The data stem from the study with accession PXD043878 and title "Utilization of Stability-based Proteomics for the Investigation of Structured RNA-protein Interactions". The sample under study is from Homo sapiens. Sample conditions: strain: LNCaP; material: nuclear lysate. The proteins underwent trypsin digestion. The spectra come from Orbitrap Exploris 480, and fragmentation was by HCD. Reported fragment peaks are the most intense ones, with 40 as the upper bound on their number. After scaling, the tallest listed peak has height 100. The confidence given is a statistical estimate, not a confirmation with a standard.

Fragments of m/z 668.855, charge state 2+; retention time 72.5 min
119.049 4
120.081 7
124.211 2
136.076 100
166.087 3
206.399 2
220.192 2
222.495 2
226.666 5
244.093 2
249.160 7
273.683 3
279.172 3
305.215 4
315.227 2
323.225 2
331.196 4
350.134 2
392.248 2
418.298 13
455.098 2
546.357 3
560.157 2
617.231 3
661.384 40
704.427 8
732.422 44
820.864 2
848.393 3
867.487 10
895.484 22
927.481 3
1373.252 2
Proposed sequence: (+304.21)-LQDAYYIF
Chance of being right: 99%
Elemental formula: C59[13C]7H94N10[15N]2O17
Theoretical neutral mass: 1335.7035 Da
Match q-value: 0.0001
Organism: Homo sapiens
Neutral mass: 1335.695 Da
Order not fixed by the main ion series: none
Peak annotations: 166.09 -> y1, 279.17 -> y2, 418.30 -> b1, 546.36 -> b2, 661.38 -> b3, 732.42 -> b4, 895.48 -> b5, 704.43 -> a4, 867.49 -> a5, 244.09 -> int. QD, 350.13 -> int. DAY, 120.08 -> immonium F, 136.08 -> immonium Y, 305.22 -> tag ion